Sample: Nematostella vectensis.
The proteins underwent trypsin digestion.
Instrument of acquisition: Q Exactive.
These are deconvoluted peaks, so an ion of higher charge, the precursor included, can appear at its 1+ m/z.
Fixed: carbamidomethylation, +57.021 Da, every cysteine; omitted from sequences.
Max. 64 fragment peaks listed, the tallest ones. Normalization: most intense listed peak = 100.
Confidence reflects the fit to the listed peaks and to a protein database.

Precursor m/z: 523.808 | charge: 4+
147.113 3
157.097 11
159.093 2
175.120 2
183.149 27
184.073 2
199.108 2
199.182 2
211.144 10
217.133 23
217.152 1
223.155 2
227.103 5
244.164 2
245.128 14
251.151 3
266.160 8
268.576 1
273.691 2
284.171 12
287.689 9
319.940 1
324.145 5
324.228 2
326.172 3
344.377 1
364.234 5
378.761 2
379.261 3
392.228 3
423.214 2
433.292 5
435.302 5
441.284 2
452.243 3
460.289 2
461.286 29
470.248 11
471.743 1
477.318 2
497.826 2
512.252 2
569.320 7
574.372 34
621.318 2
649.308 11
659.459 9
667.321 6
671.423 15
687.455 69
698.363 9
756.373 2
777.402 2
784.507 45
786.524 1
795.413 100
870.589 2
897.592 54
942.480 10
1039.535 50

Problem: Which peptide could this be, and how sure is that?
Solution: GVPILHIIPIPFPEVWHK (99%)

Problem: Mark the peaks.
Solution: 795.413 = y6+, 687.455 = internal PILHII, 1039.535 = y8+, 574.372 = internal PILHI, 461.286 = internal PILH, 284.171 = y2+, 470.248 = y3+, 157.097 = b2+, 649.308 = internal PEVWH, 942.480 = y7+, 698.363 = y5+, 266.160 = y2-H2O+, 569.320 = y4+, 364.234 = internal ILH, 326.172 = internal PEV, 147.113 = y1+, 452.243 = y3-H2O+, 324.228 = internal PIL, 512.252 = internal PEVW, 756.373 = internal PFPEVW, 777.402 = y6-H2O+, 423.214 = internal VWH, 159.093 = imm W, 477.318 = internal ILHI, 471.743 = y7++

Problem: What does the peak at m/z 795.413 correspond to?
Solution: Identity of m/z 795.413: y6+ - the last 6 residues (PEVWHK), charge 1+.